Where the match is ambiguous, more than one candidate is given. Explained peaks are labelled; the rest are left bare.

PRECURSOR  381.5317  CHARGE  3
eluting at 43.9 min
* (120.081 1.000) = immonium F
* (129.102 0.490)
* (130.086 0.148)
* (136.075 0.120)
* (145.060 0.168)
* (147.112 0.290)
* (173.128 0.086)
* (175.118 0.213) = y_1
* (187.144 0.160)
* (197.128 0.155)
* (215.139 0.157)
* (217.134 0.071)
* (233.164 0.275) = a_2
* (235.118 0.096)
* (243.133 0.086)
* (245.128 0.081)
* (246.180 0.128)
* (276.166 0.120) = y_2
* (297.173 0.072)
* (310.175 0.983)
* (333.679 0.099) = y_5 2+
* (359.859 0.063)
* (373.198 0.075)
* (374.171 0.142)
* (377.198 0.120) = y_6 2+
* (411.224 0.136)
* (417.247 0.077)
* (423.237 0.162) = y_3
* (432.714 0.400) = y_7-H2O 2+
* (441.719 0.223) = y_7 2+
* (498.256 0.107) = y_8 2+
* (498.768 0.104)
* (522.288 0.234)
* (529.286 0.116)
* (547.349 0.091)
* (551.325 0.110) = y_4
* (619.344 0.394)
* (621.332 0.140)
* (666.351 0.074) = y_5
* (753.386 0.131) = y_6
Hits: {"FIESDKFTR": "99%"}
Chemical formula: C52H79N13O16
Monoisotopic mass: 1141.5768 Da
Share of listed intensity explained: 38%
Cleavages seen: 8 of 8
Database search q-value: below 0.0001
Source protein: G protein-coupled receptor kinase (Grk2, A0A9J7FSM6)
Protein's organism: Cricetulus griseus
Observed mass: 1141.573 Da
Stretches of unproven order: none

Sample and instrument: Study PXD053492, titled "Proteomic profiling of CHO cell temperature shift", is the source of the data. Sample source (organism): Cricetulus griseus. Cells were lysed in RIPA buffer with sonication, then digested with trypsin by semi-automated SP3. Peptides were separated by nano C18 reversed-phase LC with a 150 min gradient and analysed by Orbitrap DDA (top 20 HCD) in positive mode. Sample details: strain: CHO-K1 (monoclonal antibody producing); material: cells; medium: SFM-II; treatment: temperature shift to 31 °C. Proteolysis was carried out with trypsin. How were the spectra acquired? On Orbitrap Eclipse, using HCD.